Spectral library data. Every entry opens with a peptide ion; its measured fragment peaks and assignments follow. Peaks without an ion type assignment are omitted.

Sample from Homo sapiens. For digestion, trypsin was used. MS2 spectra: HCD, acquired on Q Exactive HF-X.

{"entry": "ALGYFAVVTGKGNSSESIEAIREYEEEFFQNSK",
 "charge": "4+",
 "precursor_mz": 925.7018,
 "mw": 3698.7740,
 "ms2": [[287.171, 12, "int. TGK"], [318.181, 16, "int. FAV"], [348.187, 25, "y3"], [368.160, 31, "int. GYF"], [377.218, 55, "a4"], [405.213, 19, "b4"], [439.197, 44, "int. GYFA"], [476.246, 16, "y4"], [524.285, 18, "a5"], [552.281, 14, "b5"], [623.316, 36, "b6"], [722.387, 13, "b7"], [770.378, 16, "y6"], [895.412, 15, "y14++"], [959.947, 20, "y15++"], [960.452, 68, "y25+++"], [993.475, 59, "y26+++"], [1026.500, 49, "b28+++"], [1050.179, 63, "y28+++"], [1059.999, 19, "y17++"], [1060.504, 28, "y17++ iso1"], [1099.203, 78, "y29+++"], [1124.526, 13, "y18++"], [1153.559, 14, "y30+++"], [1172.561, 100, "y31+++"], [1211.554, 15, "y20++"], [1297.088, 48, "y22++"], [1389.654, 29, "y24++"], [1440.171, 37, "y25++"], [1489.707, 21, "y26++"]]}
Confidence: very high